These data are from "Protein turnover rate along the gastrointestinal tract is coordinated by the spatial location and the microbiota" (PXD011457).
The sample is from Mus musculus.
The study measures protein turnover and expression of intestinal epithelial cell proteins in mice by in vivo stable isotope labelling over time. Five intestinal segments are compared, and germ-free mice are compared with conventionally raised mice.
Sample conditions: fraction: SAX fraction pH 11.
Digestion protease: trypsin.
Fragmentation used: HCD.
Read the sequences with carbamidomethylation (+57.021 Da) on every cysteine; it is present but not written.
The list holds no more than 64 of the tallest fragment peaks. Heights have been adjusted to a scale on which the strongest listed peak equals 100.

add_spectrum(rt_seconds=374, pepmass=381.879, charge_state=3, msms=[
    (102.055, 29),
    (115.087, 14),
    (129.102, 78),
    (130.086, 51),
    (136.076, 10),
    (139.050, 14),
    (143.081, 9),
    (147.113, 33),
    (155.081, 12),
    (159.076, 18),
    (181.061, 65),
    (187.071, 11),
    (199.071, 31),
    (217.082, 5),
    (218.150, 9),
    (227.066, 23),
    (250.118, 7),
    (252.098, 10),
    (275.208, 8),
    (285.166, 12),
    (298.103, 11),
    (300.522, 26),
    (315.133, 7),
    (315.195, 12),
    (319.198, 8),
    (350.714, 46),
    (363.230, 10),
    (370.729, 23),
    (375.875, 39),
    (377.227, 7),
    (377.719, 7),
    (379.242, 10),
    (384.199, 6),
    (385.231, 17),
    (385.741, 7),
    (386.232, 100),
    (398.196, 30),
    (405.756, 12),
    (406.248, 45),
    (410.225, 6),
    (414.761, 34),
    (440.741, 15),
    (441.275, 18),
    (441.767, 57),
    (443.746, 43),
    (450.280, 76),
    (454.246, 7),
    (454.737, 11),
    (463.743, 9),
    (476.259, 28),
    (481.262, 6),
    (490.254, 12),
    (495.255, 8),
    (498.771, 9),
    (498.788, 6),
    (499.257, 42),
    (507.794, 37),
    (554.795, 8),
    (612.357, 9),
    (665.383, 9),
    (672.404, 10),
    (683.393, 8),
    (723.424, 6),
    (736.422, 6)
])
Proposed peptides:
- EDAANRRLAK (near certain, 99%)
Mods: none; Theoretical neutral mass: 1142.6156 Da; Intensity explained: 55%; Backbone bonds with an ion: 6 of 9; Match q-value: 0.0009; Protein match: Gelsolin (Gsn, P13020); Position in protein: 288-297; Species: Mus musculus; Precursor neutral mass: 1142.615 Da
Fragment annotation:
129.102 y1-H2O+
450.280 y8++
441.767 y8-NH3++
130.086 y1-NH3+
406.248 y7-NH3++
499.257 b9++
375.875 precursor-H2O+++
507.794 y9++
414.761 y7++
147.113 y1+
398.196 b7-H2O++
102.055 a1+
300.522 y8+++
227.066 b2-H2O+
370.729 y6-NH3++
159.076 DA-CO internal
115.087 AA-CO internal
490.254 b9-H2O++
298.103 b3-H2O+
187.071 DA internal
454.737 b8-H2O++
379.242 y6++
463.743 b8++
143.081 AA internal
218.150 y2+
498.788 y9-H2O++
217.082 a2+